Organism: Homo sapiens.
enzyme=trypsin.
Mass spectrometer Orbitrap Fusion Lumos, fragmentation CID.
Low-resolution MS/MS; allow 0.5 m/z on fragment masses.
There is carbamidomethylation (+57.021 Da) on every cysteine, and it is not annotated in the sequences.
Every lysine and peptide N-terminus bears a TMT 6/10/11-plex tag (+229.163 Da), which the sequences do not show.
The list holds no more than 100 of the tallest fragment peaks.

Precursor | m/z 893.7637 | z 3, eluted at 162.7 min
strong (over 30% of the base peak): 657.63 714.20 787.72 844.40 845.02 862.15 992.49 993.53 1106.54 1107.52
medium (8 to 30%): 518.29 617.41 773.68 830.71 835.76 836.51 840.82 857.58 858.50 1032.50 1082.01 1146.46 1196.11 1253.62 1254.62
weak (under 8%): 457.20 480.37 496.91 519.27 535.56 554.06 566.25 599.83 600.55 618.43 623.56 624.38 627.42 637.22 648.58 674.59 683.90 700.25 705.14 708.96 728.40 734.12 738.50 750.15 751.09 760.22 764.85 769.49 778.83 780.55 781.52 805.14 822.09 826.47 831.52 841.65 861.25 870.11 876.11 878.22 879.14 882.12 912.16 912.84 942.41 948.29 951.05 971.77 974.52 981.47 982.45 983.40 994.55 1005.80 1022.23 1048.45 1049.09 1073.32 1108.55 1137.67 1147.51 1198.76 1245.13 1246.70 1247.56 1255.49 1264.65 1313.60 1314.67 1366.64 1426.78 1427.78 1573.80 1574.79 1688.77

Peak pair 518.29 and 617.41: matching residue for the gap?
The gap is 99.12, which matches valine (V), residue mass 99.07.

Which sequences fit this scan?
HIFTEPDEDLFNPDYVEVDR - firm

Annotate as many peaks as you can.
518.29: y4, 617.41: y5 +V, 780.55: y6 +Y, 992.49: y8 +PD, 1106.54: y9 +N, 1253.62: y10 +F, 1366.64: y11 +L, 683.90: y11²⁺, 480.37: b2 +HI, 728.40: b4 +FT, 857.58: b5 +E, 1198.76: b8 +PDE, 1313.60: b9 +D, 657.63: b9²⁺, 1426.78: b10 +L, 714.20: b10²⁺, 1573.80: b11 +F, 787.72: b11²⁺, 844.40: b12²⁺ +N, 1082.01: b16²⁺, 1146.46: b17²⁺ +E, 974.52: y8-H2O, 519.27: y4 M+1, 618.43: y5 M+1, 781.52: y6 M+1, 858.50: b5 M+1, 993.53: y8 M+1, 1254.62: y10 M+1, 1574.79: b11 M+1

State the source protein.
Chromodomain-helicase-DNA-binding protein 6 (CHD6, Q8TD26), residues 360 to 379.

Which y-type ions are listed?
y4, y5, y6, y8, y9, y10 and y11.

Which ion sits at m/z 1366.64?
m/z 1366.64 = y11; the last 11 residues (LFNPDYVEVDR), charge 1+.